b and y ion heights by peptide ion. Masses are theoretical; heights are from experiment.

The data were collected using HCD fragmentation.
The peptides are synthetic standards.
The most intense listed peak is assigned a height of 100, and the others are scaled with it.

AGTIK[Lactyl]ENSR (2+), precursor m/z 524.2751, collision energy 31
```text
129.066 = 15 = b2
175.119 = 68 = y1
230.114 = 25 = b3
262.151 = 8 = y2
272.160 = 10 = b5++
343.198 = 1 = b4
353.180 = 3 = y5++
376.194 = 13 = y3
393.703 = 3 = b7++
409.722 = 5 = y6++
437.219 = 5 = b8++
505.237 = 37 = y4
543.314 = 1 = b5
672.356 = 1 = b6
705.353 = 100 = y5
818.437 = 25 = y6
873.431 = 3 = b8
919.484 = 11 = y7
976.506 = 5 = y8
```

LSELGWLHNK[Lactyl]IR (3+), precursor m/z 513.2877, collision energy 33
```text
175.119 = 27 = y1
201.123 = 22 = b2
288.203 = 16 = y2
330.166 = 10 = b3
370.214 = 32 = y5++
426.756 = 16 = y6++
488.319 = 12 = y3
519.796 = 16 = y7++
548.307 = 49 = y8++
602.362 = 58 = y4
604.849 = 44 = y9++
669.370 = 13 = y10++
712.886 = 42 = y11++
739.421 = 100 = y5
852.505 = 65 = y6
1038.584 = 15 = y7
1095.606 = 35 = y8
1208.690 = 10 = y9
```

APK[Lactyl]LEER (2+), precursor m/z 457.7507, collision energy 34
```text
169.097 = 6 = b2
175.119 = 25 = y1
304.162 = 28 = y2
369.213 = 17 = b3
373.706 = 3 = y5++
422.232 = 100 = y6++
433.204 = 16 = y3
482.297 = 1 = b4
546.288 = 62 = y4
746.404 = 71 = y5
843.457 = 14 = y6
```

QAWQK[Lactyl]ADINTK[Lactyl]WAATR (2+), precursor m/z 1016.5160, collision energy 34
```text
175.119 = 22 = y1
200.103 = 22 = b2
276.167 = 11 = y2
347.204 = 13 = y3
386.182 = 31 = b3
418.241 = 20 = y4
514.241 = 8 = b4
604.320 = 28 = y5
804.436 = 13 = y6
905.484 = 15 = y7
1019.527 = 45 = y8
1132.611 = 50 = y9
1247.638 = 56 = y10
1318.675 = 100 = y11
1518.791 = 53 = y12
1646.850 = 17 = y13
1832.929 = 5 = y14
```

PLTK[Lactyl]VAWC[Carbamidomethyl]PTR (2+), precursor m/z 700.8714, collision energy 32
```text
175.119 = 100 = y1
211.144 = 76 = b2
312.192 = 49 = b3
373.219 = 40 = y3
445.221 = 5 = y7++
512.308 = 44 = b4
514.765 = 5 = b8++
595.803 = 14 = y9++
611.376 = 17 = b5
719.329 = 4 = y5
790.366 = 2 = y6
868.493 = 2 = b7
1190.599 = 5 = y9
```

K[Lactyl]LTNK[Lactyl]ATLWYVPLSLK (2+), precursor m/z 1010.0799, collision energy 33
```text
147.113 = 8 = y1
260.197 = 4 = y2
314.207 = 20 = b2
347.229 = 15 = y3
415.255 = 15 = b3
460.313 = 3 = y4
529.298 = 9 = b4
557.366 = 100 = y5
656.434 = 17 = y6
729.414 = 12 = b5
800.451 = 3 = b6
819.497 = 14 = y7
901.499 = 2 = b7
1005.577 = 19 = y8
1014.583 = 2 = b8
1118.661 = 9 = y9
1200.662 = 2 = b9
1219.708 = 15 = y10
1290.746 = 15 = y11
1490.862 = 4 = y12
1604.905 = 3 = y13
1705.952 = 5 = y14
```

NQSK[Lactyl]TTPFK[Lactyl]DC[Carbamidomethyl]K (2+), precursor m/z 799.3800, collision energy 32
```text
147.113 = 68 = y1
243.109 = 100 = b2
330.141 = 3 = b3
622.286 = 7 = y4
769.355 = 13 = y5
976.473 = 17 = b8
1176.589 = 7 = b9
1291.616 = 6 = b10
```

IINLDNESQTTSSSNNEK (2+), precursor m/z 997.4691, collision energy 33
```text
227.175 = 66 = b2
341.218 = 100 = b3
678.305 = 58 = y6
765.337 = 53 = y7
866.385 = 65 = y8
967.433 = 69 = y9
1182.523 = 65 = y11
1540.636 = 74 = y14
```

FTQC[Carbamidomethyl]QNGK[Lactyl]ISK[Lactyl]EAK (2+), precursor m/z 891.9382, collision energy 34
```text
147.113 = 14 = y1
218.150 = 33 = y2
347.193 = 19 = y3
377.182 = 11 = b3
547.309 = 22 = y4
634.341 = 100 = y5
747.425 = 40 = y6
1004.562 = 31 = y8
1118.605 = 47 = y9
1246.664 = 11 = y10
```